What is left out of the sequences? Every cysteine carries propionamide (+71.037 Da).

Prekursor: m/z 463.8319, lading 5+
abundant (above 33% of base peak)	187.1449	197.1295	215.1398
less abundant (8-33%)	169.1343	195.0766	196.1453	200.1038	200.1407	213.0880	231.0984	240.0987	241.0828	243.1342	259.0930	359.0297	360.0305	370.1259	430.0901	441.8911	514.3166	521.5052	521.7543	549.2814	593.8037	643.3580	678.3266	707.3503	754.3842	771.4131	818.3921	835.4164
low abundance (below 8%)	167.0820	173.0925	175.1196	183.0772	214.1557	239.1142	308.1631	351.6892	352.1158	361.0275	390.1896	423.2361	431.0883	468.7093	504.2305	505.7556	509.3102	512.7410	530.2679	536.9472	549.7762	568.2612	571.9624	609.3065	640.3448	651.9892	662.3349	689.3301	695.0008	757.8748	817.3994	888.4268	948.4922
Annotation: 187.1449 -> a2 | 197.1295 -> b2-H2O | 215.1398 -> b2 | 390.1896 -> b10+++ | 530.2679 -> y8-NH3++ | 571.9624 -> y14+++ | 643.3580 -> y5-CH4SO | 689.3301 -> y5-H2O | 707.3503 -> y5 | 757.8748 -> y12++ | 771.4131 -> y6-CH4SO | 817.3994 -> y6-H2O | 818.3921 -> y6-NH3 | 835.4164 -> y6 | 948.4922 -> y7
Peptide candidates:
  TLEEEAKTHEAQIQEM[Oxidation]RQK [0.90]
Modified residues: oxidation on M16
Calculated monoisotopic mass: 2314.1223 Da
Mass error: +0.3 ppm
Bond coverage: 7 of 18
From protein: Myosin-9 (MYH9, P35579)
Location: 1175-1193
Taxon: Homo sapiens
Measured neutral mass: 2314.123 Da
Residues the ladder does not order: T1-L2, A6-K7, T8-E10, A11-Q12, E15-K19

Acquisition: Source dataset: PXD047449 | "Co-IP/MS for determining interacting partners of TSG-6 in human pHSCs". The sample was prepared from Homo sapiens. The sample: material: primary hepatic stellate cells; treatment: recombinant His-tagged TSG-6; time: 2 h; extract: anti-His tag co-immunoprecipitation. Digestion of the proteins employed trypsin. The spectra come from Orbitrap Fusion, and fragmentation was by HCD.